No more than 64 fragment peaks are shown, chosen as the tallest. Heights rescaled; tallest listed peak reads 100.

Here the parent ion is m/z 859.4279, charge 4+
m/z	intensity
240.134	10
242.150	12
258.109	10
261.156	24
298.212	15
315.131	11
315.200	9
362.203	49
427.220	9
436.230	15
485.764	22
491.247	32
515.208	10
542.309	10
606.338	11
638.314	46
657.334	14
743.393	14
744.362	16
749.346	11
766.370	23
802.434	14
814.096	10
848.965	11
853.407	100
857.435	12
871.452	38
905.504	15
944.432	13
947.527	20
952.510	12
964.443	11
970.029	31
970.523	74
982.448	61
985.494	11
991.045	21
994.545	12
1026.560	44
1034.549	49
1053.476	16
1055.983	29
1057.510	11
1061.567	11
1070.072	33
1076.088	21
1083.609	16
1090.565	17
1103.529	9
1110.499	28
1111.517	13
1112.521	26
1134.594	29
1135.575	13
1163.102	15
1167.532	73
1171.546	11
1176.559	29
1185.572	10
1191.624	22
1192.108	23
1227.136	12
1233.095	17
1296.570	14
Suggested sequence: EKADLSVQVIQLSERLEEAEGGAESQFETNK [high]
PTMs: none | Calculated monoisotopic mass: 3433.6849 Da | Explained intensity: 76% | Bond coverage: 21 of 30 | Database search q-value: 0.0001 | Residues the ladder does not order: E1-V7, S13-R15, N30-K31
Fragment ions:
240.134	10	b2-H2O
242.150	12	int. IQ
258.109	10	int. AEG
261.156	24	y2
298.212	15	unknown
315.131	11	int. AEGG
315.200	9	unknown
362.203	49	y3
427.220	9	b8-H2O 2+
436.230	15	b8 2+
485.764	22	b9 2+
491.247	32	y4
515.208	10	unknown
542.309	10	b10 2+
606.338	11	b11 2+
638.314	46	y5
657.334	14	unknown
743.393	14	b7
744.362	16	unknown
749.346	11	y6-NH3
766.370	23	y6
802.434	14	unknown
814.096	10	unknown
848.965	11	b15 2+
853.407	100	y7
857.435	12	unknown
871.452	38	b8
905.504	15	b16 2+
944.432	13	unknown
947.527	20	unknown
952.510	12	b9-H2O
964.443	11	y8-H2O
970.029	31	b17 2+
970.523	74	b9
982.448	61	y8
985.494	11	unknown
991.045	21	unknown
994.545	12	unknown
1026.560	44	unknown
1034.549	49	b18 2+
1053.476	16	y9
1055.983	29	y19 2+
1057.510	11	unknown
1061.567	11	b19-NH3 2+
1070.072	33	b19 2+
1076.088	21	unknown
1083.609	16	b10
1090.565	17	unknown
1103.529	9	y20-H2O 2+
1110.499	28	y10
1111.517	13	unknown
1112.521	26	y20 2+
1134.594	29	b20 2+
1135.575	13	unknown
1163.102	15	b21 2+
1167.532	73	y11
1171.546	11	unknown
1176.559	29	y21 2+
1185.572	10	unknown
1191.624	22	b22 2+
1192.108	23	unknown
1227.136	12	b23 2+
1233.095	17	y22 2+
1296.570	14	y12

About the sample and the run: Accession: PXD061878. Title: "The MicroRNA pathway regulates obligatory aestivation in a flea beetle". Source species: Psylliodes chrysocephalus. Sample conditions: material: whole body, adult females (pool of 4). Protease: trypsin. Acquisition: HCD on Q Exactive.